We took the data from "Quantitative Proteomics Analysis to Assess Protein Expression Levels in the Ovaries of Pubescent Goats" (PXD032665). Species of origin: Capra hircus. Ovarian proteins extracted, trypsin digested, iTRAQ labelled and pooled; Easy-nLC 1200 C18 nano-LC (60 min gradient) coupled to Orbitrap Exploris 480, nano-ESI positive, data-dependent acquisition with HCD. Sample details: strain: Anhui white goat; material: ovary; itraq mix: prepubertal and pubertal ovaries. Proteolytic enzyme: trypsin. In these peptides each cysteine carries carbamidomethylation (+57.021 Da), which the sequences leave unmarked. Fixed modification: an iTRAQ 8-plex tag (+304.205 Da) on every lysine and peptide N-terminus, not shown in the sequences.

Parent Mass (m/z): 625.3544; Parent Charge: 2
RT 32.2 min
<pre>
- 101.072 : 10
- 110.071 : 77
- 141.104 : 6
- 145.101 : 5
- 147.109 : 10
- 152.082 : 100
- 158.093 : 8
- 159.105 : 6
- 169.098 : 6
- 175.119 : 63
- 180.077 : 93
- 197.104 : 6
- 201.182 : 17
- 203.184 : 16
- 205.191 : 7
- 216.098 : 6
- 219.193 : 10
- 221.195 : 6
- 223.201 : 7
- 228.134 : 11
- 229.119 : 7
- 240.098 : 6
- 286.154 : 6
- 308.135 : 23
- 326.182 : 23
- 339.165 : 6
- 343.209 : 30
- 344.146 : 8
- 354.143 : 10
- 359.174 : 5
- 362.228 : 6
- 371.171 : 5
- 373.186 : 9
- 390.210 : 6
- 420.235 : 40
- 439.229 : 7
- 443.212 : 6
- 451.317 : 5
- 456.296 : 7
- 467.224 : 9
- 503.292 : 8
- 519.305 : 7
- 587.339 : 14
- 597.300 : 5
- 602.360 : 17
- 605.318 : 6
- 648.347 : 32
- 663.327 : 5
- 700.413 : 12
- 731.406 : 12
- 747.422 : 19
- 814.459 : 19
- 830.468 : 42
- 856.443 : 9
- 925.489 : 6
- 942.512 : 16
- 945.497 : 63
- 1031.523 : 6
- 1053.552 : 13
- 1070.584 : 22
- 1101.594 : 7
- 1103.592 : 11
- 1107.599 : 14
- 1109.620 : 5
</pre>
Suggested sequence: DVEVLSQR
Assignment confidence: 0.99
Molecular formula: C46[13C]7H92N15[15N]O18 | Share of listed intensity explained: 26% | Bond coverage: 6 of 7 | Neutral mass: 1248.694 Da | Order taken from the database: S6-Q7
Explained peaks:
175.119 y1
830.468 y7
420.235 b1
648.347 b3
747.422 b4
602.360 y5
731.406 y6
101.072 immonium Q
373.186 y3-NH3
503.292 y4
158.093 y1-NH3
519.305 b2
286.154 y2-NH3
390.210 y3